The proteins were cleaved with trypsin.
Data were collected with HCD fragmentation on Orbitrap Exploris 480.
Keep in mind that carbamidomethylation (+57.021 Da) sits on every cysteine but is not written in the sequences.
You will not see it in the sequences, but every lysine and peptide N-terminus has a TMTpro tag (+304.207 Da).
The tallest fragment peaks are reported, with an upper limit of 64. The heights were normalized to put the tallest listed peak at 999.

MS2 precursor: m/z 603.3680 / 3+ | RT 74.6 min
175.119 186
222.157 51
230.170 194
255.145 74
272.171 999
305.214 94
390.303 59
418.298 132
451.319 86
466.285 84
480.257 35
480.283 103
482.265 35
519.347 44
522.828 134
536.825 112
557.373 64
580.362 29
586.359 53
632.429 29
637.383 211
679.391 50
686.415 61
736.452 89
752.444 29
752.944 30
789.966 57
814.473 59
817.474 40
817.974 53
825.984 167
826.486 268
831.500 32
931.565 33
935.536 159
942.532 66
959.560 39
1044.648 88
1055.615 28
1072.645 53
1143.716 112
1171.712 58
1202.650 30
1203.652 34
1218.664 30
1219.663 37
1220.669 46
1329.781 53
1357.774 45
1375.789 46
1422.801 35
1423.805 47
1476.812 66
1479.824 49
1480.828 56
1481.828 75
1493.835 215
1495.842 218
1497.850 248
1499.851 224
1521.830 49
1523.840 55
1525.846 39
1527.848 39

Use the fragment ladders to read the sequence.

With m/z 603.3680 and charge 3+, the precursor has a neutral mass of 1807.082 Da.

y series, reading in from the C-terminus, initial value water plus a proton (19.018):
y1 451.319: +432.301 = K(+304.21)
y2 580.362: +129.043 = E
y3 637.383: +57.021 = G
y4 736.452: +99.069 = V
Spacing between the final y ion and MH+: 1071.64 = a gap, not read here

Take a proton (1.007) as the start and read the b series from the N-terminus:
b1 418.298: +417.291 = L/I with the terminal +304.21
b? 831.500: +413.202 = a gap, not read here
b? 959.560: +128.060 = Q
b? 1072.645: +113.085 = L/I
b? 1171.712: +99.067 = V
b? 1357.774: +186.062 = a mass that would fit W, or A + D, or E + G
From the last b ion to the whole peptide (MH+, less water): 432.30 = K(+304.21)

Combined: L[gap 413.202]QLVGEK. These steps give only the mass of each gap. Read L as L or I.

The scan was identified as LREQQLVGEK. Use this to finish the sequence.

The gap of 413.202 is REQ, calculated 413.202.
Peptide mass: 1807.081 Da (calculated).

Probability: 99%
Peak identities: 451.32 y1, 580.36 y2, 637.38 y3, 736.45 y4, 418.30 b1, 831.50 b4, 959.56 b5, 480.28 b5 2+, 1072.65 b6, 536.83 b6 2+, 1171.71 b7, 586.36 b7 2+, 1357.77 b9, 679.39 b9 2+, 557.37 b2-NH3, 686.42 b3-NH3, 814.47 b4-NH3, 942.53 b5-NH3, 1055.62 b6-NH3, 390.30 a1, 931.57 a5, 1044.65 a6, 1143.72 a7, 1329.78 a9, 305.21 cleaved tag